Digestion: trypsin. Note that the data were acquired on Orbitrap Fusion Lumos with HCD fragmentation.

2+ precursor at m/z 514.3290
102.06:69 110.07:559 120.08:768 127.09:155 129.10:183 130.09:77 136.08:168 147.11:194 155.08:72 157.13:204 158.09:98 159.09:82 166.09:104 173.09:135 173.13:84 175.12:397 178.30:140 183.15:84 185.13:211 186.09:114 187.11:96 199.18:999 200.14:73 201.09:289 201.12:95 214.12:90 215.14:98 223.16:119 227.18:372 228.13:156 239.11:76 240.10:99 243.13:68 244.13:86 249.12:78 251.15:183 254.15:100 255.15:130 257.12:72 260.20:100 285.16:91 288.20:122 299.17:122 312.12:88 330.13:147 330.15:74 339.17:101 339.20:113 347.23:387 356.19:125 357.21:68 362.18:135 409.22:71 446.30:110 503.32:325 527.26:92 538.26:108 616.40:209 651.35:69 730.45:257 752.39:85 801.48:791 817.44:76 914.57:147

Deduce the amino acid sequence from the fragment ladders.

Since the precursor at m/z 514.3290 has charge 2+, its neutral mass is 1026.643 Da.

y ladder (C-terminus first), start = water + proton (19.018):
y1 147.11: +128.09 = K
y2 260.20: +113.09 = L/I
y3 347.23: +87.03 = S
y4 446.30: +99.07 = V
y5 503.32: +57.02 = G
y6 616.40: +113.08 = L/I
y7 730.45: +114.05 = N
y8 801.48: +71.03 = A
y9 914.57: +113.09 = L/I
The gap from the last y ion to the whole peptide (MH+) is 113.08, which corresponds to L/I

LLANLGVSIK matches; calculated mass 1026.644 Da. Telling L from I takes more than these masses.

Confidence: 0.99
Ion assignments: 129.10 [y1-H2O], 130.09 [y1-NH3], 147.11 [y1], 199.18 [a2], 227.18 [b2], 244.13 [internal-GVS], 260.20 [y2], 285.16 [internal-NLG], 299.17 [internal-LAN], 347.23 [y3], 356.19 [internal-ANLG], 357.21 [y7-NH3++], 446.30 [y4], 503.32 [y5], 616.40 [y6], 730.45 [y7], 801.48 [y8], 914.57 [y9]